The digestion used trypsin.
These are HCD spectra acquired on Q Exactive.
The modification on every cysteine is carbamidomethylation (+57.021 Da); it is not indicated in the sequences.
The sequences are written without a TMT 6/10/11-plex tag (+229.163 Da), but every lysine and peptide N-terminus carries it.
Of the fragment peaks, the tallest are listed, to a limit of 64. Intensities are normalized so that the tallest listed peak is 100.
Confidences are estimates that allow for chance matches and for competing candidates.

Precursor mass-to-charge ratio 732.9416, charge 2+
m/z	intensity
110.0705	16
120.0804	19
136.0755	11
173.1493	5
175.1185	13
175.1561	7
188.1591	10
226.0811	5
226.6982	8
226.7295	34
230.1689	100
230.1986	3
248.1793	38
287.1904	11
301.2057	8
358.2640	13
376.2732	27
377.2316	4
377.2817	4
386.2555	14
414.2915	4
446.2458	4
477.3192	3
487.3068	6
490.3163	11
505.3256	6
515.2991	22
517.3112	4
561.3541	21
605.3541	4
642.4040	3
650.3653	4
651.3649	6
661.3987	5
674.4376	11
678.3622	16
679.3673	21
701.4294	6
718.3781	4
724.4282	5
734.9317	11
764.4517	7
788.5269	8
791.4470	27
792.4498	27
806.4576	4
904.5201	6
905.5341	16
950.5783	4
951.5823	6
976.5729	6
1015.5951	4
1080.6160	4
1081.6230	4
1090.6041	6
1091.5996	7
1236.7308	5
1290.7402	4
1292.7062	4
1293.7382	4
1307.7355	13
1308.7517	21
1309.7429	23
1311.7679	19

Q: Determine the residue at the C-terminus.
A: Lysine [K].

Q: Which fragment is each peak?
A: [(376.2732, "y1 +K"), (490.3163, "y2 +N"), (561.3541, "y3 +A"), (674.4376, "y4 +I"), (950.5783, "y6 +YL"), (287.1904, "b1 +G"), (386.2555, "b2 +V"), (515.2991, "b3 +E"), (678.3622, "b4 +Y"), (791.4470, "b5 +L"), (904.5201, "b6 +I"), (358.2640, "a2"), (487.3068, "a3"), (650.3653, "a4"), (724.4282, "precursor-NH3++"), (136.0755, "imm Y"), (230.1689, "intact tag"), (377.2817, "y1 isotope"), (792.4498, "b5 isotope")]

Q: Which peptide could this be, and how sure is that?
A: GVEYLIANK
Estimated confidence: near certain, 99%
Also possible: none